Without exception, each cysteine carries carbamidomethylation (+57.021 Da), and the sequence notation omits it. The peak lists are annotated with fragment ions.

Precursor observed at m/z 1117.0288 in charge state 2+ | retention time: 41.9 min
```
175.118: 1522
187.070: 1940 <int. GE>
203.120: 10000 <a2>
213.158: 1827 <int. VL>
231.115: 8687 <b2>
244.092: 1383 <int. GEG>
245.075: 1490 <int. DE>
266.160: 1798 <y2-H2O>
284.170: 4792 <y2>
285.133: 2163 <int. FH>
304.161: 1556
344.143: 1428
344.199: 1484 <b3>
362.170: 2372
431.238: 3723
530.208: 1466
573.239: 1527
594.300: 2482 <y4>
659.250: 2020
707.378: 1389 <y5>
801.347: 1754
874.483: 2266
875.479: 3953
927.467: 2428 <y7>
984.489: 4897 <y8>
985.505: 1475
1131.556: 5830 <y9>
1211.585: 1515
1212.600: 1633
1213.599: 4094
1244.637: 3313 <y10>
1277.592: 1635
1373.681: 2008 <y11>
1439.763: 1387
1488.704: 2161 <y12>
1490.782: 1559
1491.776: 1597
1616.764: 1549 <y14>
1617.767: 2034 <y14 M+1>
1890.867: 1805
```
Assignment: MVLSGEGADELFGGYLYFHK
Estimated probability: 99%
Mods: none; Formula: C104H149N23O30S; Precursor error: -5.9 ppm; Explained intensity: 61%; Backbone bonds with an ion: 12 of 19; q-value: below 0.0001; Protein: asparagine synthase (glutamine-hydrolyzing) (Fjoh_2251, A5FHN9); Order not fixed by the main ion series: M1-V2, S4-E6, G7-A8, G14-Y15, Y17-F18, H19-K20

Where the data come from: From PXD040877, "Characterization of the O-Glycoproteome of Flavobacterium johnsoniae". The specimen is from Flavobacterium johnsoniae UW101. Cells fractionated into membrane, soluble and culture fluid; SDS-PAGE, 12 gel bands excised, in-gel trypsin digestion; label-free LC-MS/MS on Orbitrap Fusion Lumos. Sample conditions: strain: UW101; material: soluble fraction; extract: SDS-PAGE gel bands, trypsin digest. Digest: trypsin. Mass spectrometer used: Orbitrap Fusion Lumos.